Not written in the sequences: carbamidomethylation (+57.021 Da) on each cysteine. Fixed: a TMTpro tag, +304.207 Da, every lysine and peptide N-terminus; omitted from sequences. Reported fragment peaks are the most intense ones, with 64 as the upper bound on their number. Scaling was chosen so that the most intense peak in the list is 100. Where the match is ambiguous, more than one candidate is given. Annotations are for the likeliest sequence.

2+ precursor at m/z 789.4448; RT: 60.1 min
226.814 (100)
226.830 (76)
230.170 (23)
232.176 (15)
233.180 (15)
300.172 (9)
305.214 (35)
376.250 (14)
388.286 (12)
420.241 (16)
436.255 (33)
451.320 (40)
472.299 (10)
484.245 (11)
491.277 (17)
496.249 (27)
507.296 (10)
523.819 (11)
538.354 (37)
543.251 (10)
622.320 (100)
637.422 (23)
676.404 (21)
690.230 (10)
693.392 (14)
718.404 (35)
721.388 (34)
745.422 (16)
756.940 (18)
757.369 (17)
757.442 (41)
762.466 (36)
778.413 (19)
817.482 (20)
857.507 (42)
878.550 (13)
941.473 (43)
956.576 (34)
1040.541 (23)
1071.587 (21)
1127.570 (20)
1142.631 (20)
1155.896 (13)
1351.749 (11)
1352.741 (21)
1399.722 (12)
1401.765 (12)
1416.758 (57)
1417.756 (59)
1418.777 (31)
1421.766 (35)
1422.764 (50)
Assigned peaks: 622.320 (b3), 941.473 (b6), 857.507 (y5), 451.320 (y1), 538.354 (y2), 305.214 (intact tag), 956.576 (y6), 721.388 (b4), 436.255 (b1), 637.422 (y3), 1040.541 (b7), 1142.631 (y8), 1127.570 (b8), 778.413 (b5), 693.392 (a4), 507.296 (b2)
Sequence: MADVGYVSK (confidence 99%)
Theoretical neutral mass: 1576.8780 Da; Mass error: -1.9 ppm; Taxon: Bdellovibrio bacteriovorus; Order taken from the database: none

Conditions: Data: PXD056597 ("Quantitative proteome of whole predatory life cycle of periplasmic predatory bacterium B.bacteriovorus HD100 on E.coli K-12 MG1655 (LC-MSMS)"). Species: Bdellovibrio bacteriovorus HD100. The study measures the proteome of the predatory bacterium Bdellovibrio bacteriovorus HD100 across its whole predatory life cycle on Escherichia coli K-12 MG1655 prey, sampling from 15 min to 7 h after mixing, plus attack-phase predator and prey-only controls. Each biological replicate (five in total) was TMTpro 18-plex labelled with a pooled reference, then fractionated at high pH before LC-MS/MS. Recorded for this sample: strain: HD100 and K-12 MG1655; material: cell pellet; genotype: wild type; medium: Ca/HEPES buffer. The peptides result from digestion with trypsin. Instrument | Orbitrap Fusion Lumos.